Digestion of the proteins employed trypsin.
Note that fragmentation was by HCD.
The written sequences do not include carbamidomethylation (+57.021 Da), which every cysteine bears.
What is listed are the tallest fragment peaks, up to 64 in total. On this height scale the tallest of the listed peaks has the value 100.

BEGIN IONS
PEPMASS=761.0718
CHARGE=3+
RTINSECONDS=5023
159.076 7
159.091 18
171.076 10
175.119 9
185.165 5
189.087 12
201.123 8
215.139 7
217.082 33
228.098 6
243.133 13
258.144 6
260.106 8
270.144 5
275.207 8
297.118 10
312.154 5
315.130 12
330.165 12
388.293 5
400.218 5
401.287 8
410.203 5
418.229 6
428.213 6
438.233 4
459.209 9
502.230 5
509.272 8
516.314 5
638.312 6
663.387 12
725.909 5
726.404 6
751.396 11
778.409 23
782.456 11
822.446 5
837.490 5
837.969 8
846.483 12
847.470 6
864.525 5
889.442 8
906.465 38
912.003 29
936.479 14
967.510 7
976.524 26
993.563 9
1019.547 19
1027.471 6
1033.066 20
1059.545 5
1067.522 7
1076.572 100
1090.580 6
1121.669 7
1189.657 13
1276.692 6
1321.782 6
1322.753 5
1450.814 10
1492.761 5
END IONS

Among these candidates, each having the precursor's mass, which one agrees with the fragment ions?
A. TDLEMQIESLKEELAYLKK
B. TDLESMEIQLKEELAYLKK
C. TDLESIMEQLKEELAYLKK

A; TDLEMQIESLKEELAYLKK. Per candidate, the matched b and y ions number 17 for A, 12 for B and 12 for C.

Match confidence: 99%
Fragment matches: {"a2": 189.087, "b2": 217.082, "y2": 275.207, "b3-H2O": 312.154, "b3": 330.165, "y3": 388.293, "b4": 459.209, "int. LEMQ": 502.230, "y12++": 725.909, "y12++ M+1": 726.404, "y13++": 782.456, "y14-NH3++": 837.969, "y14++": 846.483, "y7": 864.525, "y15++": 912.003, "y16-H2O++": 967.510, "y16++": 976.524, "y8": 993.563, "y17++": 1033.066, "b18-NH3++": 1059.545, "y18++": 1090.580, "y9": 1121.669, "y11": 1321.782, "y12": 1450.814}